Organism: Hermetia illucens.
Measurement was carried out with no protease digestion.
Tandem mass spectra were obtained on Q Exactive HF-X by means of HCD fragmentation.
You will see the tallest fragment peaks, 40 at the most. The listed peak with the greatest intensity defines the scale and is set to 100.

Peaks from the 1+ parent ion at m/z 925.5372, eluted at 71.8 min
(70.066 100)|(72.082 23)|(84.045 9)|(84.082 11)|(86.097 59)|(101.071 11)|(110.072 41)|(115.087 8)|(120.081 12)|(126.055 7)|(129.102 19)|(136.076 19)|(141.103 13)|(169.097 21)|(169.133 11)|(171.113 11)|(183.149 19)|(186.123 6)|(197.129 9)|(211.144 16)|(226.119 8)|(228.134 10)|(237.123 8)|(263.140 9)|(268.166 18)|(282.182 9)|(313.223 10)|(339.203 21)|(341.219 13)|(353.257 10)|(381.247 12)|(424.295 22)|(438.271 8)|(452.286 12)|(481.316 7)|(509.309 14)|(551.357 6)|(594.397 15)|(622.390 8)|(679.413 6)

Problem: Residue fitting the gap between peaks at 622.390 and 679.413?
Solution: A residue mass of 57.021, that of glycine (G), matches the observed gap of 57.023.

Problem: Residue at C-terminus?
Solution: Aspartate [D].

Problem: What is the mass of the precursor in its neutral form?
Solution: Computed: 924.530 Da. Method: (m/z − 1.00728) × 1.

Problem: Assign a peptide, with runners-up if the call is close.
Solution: APLGLGLGLD (confident)

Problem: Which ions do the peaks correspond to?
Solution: 70.066 = Imm-P | 86.097 = Imm-L/I | 141.103 = a2 | 169.097 = b2 | 171.113 = int LG | 183.149 = int PL-CO | 211.144 = int PL | 228.134 = int GLG | 268.166 = int PLG | 282.182 = b3 | 339.203 = b4 | 341.219 = int LGLG | 381.247 = int PLGL | 424.295 = a5 | 438.271 = int PLGLG | 452.286 = b5 | 481.316 = a6 | 509.309 = b6 | 551.357 = int PLGLGL | 594.397 = a7 | 622.390 = b7 | 679.413 = b8

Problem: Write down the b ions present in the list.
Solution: b2, b3, b4, b5, b6, b7 and b8.